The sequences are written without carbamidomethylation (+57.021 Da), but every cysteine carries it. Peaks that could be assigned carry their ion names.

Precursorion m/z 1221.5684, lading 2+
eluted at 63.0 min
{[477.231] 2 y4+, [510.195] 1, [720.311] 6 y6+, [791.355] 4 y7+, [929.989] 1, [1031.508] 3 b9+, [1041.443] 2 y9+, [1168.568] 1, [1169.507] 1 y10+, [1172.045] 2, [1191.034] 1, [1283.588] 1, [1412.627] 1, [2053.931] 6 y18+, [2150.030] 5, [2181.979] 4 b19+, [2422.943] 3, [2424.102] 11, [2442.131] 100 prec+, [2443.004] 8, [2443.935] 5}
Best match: FIQQNDSVVELQSYADQESNK
Match confidence: fairly high, 90%
Formula: C104H160N28O40
Precursor mass error: -5.1 ppm
Protein match: Follistatin-related protein 1 (LOC116047025, A0A8D0A5P6)
Residues: 159-179
Stretches of unproven order: F1-Q3, Q4-V9, E10-L11, S13-Y14, D16-Q17, E18-S19, N20-K21

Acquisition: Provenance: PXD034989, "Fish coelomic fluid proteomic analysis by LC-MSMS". The protein sample was treated with trypsin for digestion. Spectra were acquired on timsTOF Pro.